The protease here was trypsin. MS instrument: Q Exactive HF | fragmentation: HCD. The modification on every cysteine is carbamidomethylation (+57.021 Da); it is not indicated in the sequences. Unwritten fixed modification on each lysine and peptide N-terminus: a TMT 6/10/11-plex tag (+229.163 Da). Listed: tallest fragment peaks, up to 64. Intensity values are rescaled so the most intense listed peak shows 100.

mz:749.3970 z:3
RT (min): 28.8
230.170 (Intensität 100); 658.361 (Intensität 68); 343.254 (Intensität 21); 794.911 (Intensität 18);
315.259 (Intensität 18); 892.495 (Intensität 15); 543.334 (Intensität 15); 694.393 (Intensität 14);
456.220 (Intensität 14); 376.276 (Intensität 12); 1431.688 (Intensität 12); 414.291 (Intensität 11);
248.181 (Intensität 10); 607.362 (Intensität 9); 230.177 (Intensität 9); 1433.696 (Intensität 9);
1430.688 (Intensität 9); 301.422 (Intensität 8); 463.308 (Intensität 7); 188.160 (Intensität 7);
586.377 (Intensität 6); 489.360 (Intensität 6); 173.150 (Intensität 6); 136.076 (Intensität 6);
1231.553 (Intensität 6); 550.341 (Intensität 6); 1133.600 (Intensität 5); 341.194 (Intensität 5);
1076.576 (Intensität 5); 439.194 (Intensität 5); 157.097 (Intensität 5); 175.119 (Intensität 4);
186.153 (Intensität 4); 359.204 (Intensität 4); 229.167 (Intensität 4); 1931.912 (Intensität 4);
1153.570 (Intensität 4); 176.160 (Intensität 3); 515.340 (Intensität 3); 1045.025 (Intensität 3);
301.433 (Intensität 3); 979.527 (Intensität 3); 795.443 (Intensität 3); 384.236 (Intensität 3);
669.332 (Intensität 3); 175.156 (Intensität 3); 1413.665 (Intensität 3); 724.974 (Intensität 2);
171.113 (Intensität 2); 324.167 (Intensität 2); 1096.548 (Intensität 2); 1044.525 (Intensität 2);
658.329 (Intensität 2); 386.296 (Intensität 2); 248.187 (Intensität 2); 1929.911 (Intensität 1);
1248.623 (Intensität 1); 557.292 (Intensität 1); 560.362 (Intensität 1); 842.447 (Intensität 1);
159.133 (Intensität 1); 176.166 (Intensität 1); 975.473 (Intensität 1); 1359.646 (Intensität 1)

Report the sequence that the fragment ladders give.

The precursor appears at m/z 749.3970 with charge 3+; its neutral mass is 2245.169 Da.

y ions, from the C-terminus, starting at water plus a proton (19.018):
y1 376.276: +357.258 = K(+229.16)
y2 463.308: +87.032 = S
y3 550.341: +87.033 = S
y4 607.362: +57.021 = G
y5 694.393: +87.031 = S
y6 795.443: +101.050 = T
y7 892.495: +97.052 = P
y8 979.527: +87.032 = S
y9 1076.576: +97.049 = P
y10 1133.600: +57.024 = G
y11 1248.623: +115.023 = D
The last y ion falls 997.55 short of MH+, which corresponds to a gap (residues unknown)

b series, read from the N-terminus, beginning at a proton (1.007):
b1 343.254: +342.247 = L/I with the terminal +229.16
b2 414.291: +71.037 = A
b3 543.334: +129.043 = E
b4 658.361: +115.027 = D
b6 842.447: +184.086 = a mass that would fit P + S

Given the precursor mass, the b ion at 842.447 and the y ion at 1248.623 break bonds that are 156.11 apart: R

From these steps alone: LAED[184.086]RDGPSPTSGSSK. Leu and Ile weigh the same, so both are written L.

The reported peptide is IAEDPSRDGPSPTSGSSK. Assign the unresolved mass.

PS weighs 184.085, for the gap of 184.086.
Peptide mass: 2245.159 Da (calculated).

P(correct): 99%
Peak identities: 376.276 y1+ | 463.308 y2+ | 550.341 y3+ | 607.362 y4+ | 694.393 y5+ | 795.443 y6+ | 892.495 y7+ | 979.527 y8+ | 1076.576 y9+ | 1133.600 y10+ | 1248.623 y11+ | 794.911 y14++ | 343.254 b1+ | 414.291 b2+ | 543.334 b3+ | 658.361 b4+ | 842.447 b6+ | 557.292 b8++ | 1096.548 b8-NH3+ | 1153.570 b9-NH3+ | 669.332 b11-NH3++ | 315.259 a1+ | 386.296 a2+ | 515.340 a3+ | 341.194 internal PSR | 456.220 internal DPSR | 230.170 tag ion